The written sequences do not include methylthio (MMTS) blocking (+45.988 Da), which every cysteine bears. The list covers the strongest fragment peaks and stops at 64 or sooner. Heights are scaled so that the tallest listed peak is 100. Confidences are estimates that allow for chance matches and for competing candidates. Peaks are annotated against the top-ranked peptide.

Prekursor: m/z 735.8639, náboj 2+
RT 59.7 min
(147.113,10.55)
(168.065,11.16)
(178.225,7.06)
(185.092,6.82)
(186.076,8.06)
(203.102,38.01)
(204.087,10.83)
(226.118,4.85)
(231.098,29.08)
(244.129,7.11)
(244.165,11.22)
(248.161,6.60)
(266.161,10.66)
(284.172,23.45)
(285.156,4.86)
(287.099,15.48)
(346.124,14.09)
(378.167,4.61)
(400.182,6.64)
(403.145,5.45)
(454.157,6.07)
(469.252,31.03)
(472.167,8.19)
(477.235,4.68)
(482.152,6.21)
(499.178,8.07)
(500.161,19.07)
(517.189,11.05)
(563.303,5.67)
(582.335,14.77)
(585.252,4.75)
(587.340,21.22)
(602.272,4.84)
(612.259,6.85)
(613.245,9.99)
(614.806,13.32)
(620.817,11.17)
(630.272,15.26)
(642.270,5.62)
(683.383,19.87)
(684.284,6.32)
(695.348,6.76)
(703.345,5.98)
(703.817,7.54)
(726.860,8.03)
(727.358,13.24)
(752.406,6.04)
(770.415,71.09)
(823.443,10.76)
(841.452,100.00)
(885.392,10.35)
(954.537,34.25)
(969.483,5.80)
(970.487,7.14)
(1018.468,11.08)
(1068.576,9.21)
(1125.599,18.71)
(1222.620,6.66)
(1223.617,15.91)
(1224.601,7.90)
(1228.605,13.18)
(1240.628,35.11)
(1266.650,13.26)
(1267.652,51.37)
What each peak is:
147.113,y_1
203.102,a_2
231.098,b_2
266.161,y_2-18
284.172,y_2
285.156,internal GNL
287.099,internal DGN
346.124,b_3
400.182,internal DGNL
403.145,b_4
469.252,y_4
499.178,b_5-18
500.161,b_5-17
517.189,b_5
563.303,y_11^2+
582.335,y_5
612.259,b_6-18
613.245,b_6-17
620.817,y_12^2+
630.272,b_6
683.383,y_6
684.284,b_7-17
726.860,parent-18^2+
727.358,parent-18^2+ 13C
752.406,y_7-18
770.415,y_7
823.443,y_8-18
841.452,y_8
954.537,y_9
1068.576,y_10
1125.599,y_11
1222.620,y_12-18
1240.628,y_12
Best match: TEDGNLASTLGQHK
Match probability: 0.99
PTMs: none
Chemical formula: C60H99N19O24
Precursor mass error: +1.5 ppm
Intensity explained: 67%
Backbone bonds with an ion: 11 of 13
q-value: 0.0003
Source protein: F-box-like/WD repeat-containing protein TBL1X (Tbl1x, Q9QXE7)
Organism: Mus musculus
Neutral mass: 1469.713 Da
Specificity: one end was not made by the enzyme

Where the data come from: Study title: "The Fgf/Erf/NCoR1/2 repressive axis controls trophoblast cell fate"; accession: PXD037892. The sample was sourced from Mus musculus. Sample conditions: strain: TSGFP trophoblast stem cell line; material: trophoblast stem cells; genotype: Tbl1x-3xFlag overexpression; treatment: PD0325901; dose: 3 µM; extract: anti-FLAG co-immunoprecipitation of nuclear extract, on-bead digest; method: Orbitrap Fusion Lumos. The digest was prepared with trypsin. Ions fragmented via HCD.